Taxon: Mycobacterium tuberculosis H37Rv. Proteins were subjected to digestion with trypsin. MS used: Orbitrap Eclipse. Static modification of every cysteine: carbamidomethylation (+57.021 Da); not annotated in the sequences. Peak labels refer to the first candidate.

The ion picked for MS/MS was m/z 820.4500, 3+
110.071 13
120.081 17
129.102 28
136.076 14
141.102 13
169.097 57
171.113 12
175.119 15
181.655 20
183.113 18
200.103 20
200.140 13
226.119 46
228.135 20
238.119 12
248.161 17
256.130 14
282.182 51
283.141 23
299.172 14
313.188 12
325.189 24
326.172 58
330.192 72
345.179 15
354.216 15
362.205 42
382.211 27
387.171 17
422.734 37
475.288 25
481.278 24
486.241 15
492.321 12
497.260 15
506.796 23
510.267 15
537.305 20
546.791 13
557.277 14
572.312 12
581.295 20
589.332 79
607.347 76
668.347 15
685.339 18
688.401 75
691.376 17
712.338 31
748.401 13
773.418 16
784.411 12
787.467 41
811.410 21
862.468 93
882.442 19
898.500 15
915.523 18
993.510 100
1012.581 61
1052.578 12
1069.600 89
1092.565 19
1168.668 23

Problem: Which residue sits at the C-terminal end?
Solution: Residue: lysine (K).

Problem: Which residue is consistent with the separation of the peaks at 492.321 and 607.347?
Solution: The distance between the peaks is 115.026, which fits the residue mass of aspartate (D), 115.027.

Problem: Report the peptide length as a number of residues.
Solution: The peptide is 24 residues long.

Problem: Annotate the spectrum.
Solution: b10 (993.510) | b9 (862.468) | y10 (1069.600) | y5 (589.332) | b6 (607.347) | y6 (688.401) | y9 (1012.581) | int(PLD) (326.172) | b2 (169.097) | b3 (282.182) | int(PQ) (226.119) | y3 (362.205) | y7 (787.467) | y1-H2O (129.102) | int(QVGP) (382.211) | y4 (475.288) | int(PQV) (325.189) | y9++ (506.796) | int(GPQ) (283.141) | y11 (1168.668) | int(PLDPSA) (581.295) | int(QV) (228.135) | int(AQ) (200.103) | y8 (915.523) | y2 (248.161) | int(PSAM) (387.171) | b8-H2O (773.418) | y3-NH3 (345.179) | y8-NH3 (898.500) | int(PSAMV) (486.241) | int(VAQ) (299.172) | int(PSA) (256.130) | int(PSAMVA) (557.277) | a2 (141.102) | int(QV-CO) (200.140) | y10-NH3 (1052.578) | b5 (492.321) | int(PSA-H2O) (238.119) | int(VVN) (313.188) | int(VA) (171.113)

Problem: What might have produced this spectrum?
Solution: {"PALPLDPSAMVAQVGPQVVNINTK": "confident"}

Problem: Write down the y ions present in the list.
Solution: y2, y3, y4, y5, y6, y7, y8, y9, y10 and y11.

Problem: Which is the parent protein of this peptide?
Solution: Serine protease, putative (MT0133, L7N4F0), residues 46 to 69.

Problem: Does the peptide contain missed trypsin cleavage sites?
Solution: Zero.